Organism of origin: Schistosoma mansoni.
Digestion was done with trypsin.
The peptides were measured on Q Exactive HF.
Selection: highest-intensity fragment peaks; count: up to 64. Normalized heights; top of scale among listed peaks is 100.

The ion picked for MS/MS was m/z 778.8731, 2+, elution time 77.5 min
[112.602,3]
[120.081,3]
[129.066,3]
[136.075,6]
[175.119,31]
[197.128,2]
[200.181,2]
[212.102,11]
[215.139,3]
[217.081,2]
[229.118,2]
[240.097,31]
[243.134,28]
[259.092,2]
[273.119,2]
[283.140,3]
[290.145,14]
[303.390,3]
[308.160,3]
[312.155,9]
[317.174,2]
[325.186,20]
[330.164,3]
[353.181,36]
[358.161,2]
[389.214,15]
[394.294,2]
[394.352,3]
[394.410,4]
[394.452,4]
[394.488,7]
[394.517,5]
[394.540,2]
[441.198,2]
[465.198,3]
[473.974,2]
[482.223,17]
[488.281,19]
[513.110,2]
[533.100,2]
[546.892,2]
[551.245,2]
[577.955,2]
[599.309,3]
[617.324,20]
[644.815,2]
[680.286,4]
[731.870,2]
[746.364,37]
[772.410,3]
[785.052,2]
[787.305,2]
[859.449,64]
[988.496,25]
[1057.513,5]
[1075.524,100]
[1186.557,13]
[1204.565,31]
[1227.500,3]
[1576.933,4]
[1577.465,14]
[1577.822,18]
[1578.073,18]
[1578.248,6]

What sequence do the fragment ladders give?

In neutral form, the 2+ precursor at m/z 778.8731 has a mass of 1555.732 Da.

The y-ion series, read from the C-terminus, with a start of 19.018 (water plus a proton):
y1 175.119: +156.101 = R
y2 290.145: +115.026 = D
y3 389.214: +99.069 = V
y4 488.281: +99.067 = V
y5 617.324: +129.043 = E
y6 746.364: +129.040 = E
y7 859.449: +113.085 = L/I
y8 988.496: +129.047 = E
y9 1075.524: +87.028 = S
y10 1204.565: +129.041 = E
From the end of the y ladder to the whole peptide (MH+): 352.17 = a gap, left open

The b ladder begins at 1.007 (a proton) and is read from the N-terminus:
b? 240.097: +239.090 = a gap, left open
b? 353.181: +113.084 = L/I
b? 482.223: +129.042 = E

Reading, N- to C-terminus: <239.090>LESELEEVVDR (unresolved stretches are given as masses). Any L could be I.

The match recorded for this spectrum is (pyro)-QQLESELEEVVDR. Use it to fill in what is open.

239.090 Da is (pyro)-QQ, whose residues add up to 239.091.
Whole peptide: calculated 1555.737 Da, measured 1555.732.

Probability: 99%
Peak assignments: 175.119 (y1); 212.102 (a2); 215.139 (internal LE-CO); 217.081 (internal ES); 229.118 (internal EV); 240.097 (b2); 243.134 (internal LE); 259.092 (internal EE); 273.119 (y2-NH3); 290.145 (y2); 312.155 (internal LES-H2O); 325.186 (a3); 330.164 (internal LES); 353.181 (b3); 358.161 (internal EEV); 389.214 (y3); 465.198 (b4-NH3); 482.223 (b4); 488.281 (y4); 551.245 (b5-H2O); 599.309 (y5-H2O); 617.324 (y5); 680.286 (b6-H2O); 746.364 (y6); 859.449 (y7); 988.496 (y8); 1057.513 (y9-H2O); 1075.524 (y9); 1186.557 (y10-H2O); 1204.565 (y10)